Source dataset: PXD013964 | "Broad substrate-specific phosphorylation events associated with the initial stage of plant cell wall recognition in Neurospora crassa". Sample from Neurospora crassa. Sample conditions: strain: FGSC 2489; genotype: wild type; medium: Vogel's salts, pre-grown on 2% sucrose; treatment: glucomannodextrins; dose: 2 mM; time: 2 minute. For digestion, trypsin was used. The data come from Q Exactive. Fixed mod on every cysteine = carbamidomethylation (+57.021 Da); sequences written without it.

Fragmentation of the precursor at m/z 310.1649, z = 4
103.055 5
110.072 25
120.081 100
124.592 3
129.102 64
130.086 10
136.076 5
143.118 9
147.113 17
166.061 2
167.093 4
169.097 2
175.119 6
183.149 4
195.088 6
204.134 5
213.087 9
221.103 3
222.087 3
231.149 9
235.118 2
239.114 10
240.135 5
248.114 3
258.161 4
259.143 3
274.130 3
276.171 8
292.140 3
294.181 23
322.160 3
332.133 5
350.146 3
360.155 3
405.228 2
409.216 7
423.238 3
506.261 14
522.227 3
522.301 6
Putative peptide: KFFATHPDFK [99%]
PTMs: none
Precursor mass error: +1.1 ppm
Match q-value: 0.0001
From protein: Phosphoglucomutase (NCU10058, Q7SCJ9)
Position in protein: 201-210
Peak labels: 120.081 is imm F, 129.102 is y1-H2O, 110.072 is imm H, 294.181 is y2, 147.113 is y1, 506.261 is y4, 239.114 is TH internal, 130.086 is y1-NH3, 213.087 is PD internal, 276.171 is b2, 258.161 is b2-H2O, 360.155 is PDF internal, 322.160 is y5 2+, 350.146 is HPD internal, 259.143 is b2-NH3, 221.103 is TH-H2O internal, 423.238 is b3, 405.228 is b3-H2O, 235.118 is HP internal